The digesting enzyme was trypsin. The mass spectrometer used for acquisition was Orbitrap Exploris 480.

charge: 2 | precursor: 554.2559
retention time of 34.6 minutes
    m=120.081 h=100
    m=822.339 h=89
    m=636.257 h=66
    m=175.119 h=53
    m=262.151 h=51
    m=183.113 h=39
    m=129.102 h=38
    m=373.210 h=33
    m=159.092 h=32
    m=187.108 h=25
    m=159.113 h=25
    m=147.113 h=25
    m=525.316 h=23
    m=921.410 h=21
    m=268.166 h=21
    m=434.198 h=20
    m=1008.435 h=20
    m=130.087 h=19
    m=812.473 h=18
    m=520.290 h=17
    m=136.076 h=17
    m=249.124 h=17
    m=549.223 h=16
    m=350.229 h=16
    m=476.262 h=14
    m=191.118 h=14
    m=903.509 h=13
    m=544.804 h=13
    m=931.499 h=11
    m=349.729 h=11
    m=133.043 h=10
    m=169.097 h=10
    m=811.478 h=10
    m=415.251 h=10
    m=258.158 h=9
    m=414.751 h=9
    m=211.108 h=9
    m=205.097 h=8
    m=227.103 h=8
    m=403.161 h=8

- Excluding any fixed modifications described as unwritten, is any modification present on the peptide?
  The answer is no.

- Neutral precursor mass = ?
  From (m/z − 1.00728) × 2 we get 1106.497 Da.

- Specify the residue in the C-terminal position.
  Arginine, R.

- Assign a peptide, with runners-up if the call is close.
  VSVWSDGDSR, firm

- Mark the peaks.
  175.119	y1
262.151	y2
434.198	y4
549.223	y5
636.257	y6
822.339	y7
921.410	y8
1008.435	y9
187.108	b2
403.161	y7-NH3²⁺
169.097	b2-H2O
268.166	b3-H2O
159.113	a2
159.092	W immonium

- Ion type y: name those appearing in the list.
  y1, y2, y4, y5, y6, y7, y8 and y9.

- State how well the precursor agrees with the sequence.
  The calculated m/z equals 554.2569; accordingly, the error equals -1.8 ppm.